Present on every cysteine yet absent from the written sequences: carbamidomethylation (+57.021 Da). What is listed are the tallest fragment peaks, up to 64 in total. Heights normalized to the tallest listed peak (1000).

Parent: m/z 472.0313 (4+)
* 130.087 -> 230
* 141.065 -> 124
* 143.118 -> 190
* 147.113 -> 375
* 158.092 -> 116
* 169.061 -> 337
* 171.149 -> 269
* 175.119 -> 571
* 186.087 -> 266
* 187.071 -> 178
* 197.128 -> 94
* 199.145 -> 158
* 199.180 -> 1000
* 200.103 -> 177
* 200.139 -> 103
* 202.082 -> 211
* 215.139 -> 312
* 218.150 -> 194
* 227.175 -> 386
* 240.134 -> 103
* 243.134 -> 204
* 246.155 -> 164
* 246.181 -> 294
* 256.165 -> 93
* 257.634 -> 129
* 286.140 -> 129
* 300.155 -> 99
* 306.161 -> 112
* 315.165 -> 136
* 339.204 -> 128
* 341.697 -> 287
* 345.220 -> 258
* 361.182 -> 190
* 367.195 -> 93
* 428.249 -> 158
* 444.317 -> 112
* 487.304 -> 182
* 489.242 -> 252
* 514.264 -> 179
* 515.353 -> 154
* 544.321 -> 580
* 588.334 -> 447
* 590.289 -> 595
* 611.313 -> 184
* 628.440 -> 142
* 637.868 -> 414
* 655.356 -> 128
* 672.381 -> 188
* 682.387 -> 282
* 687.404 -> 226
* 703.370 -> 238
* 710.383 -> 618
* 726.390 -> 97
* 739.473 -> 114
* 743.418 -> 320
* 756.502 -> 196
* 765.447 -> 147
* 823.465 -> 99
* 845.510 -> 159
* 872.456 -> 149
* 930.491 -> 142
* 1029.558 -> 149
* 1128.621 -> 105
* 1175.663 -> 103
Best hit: ILEGVVVSDKGDKTVVVK
Reliability: 0.99
Formula: C84H149N21O27 | Error: +1.5 ppm | Share of listed intensity explained: 30% | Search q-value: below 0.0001 | Protein match: Small ribosomal subunit protein uS17 (rpsQ, B8H4E3) | Residues: 5-22 | Order taken from the database: G4-V5, S8-D9, G11-T14
Ions assigned: 199.180 (a2); 588.334 (y11++); 637.868 (y12++); 227.175 (b2); 147.113 (y1); 246.181 (y2); 130.087 (y1-NH3); 687.404 (y13++); 487.304 (y9++); 845.510 (y8); 765.447 (y15++); 286.140 (EGV internal); 444.317 (y4); 1175.663 (y11); 300.155 (LEG internal); 256.165 (GVV internal)
Another precursor seems to contribute: LERDPVITQADR [z=3] - 175.119 (y1); 243.134 (b2); 361.182 (y3); 489.242 (y4); 514.264 (b4); 590.289 (y5); 611.313 (b5); 703.370 (y6); 710.383 (b6); 823.465 (b7)

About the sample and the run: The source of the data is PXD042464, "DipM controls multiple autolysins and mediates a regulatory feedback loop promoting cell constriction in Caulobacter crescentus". Species sampled: Caulobacter vibrioides. Sample details: strain: NA1000 derivative; material: cells; extract: anti-FLAG co-immunoprecipitation after formaldehyde crosslinking. Protein digestion was performed with trypsin. MS/MS on Q Exactive Plus, fragmentation by HCD.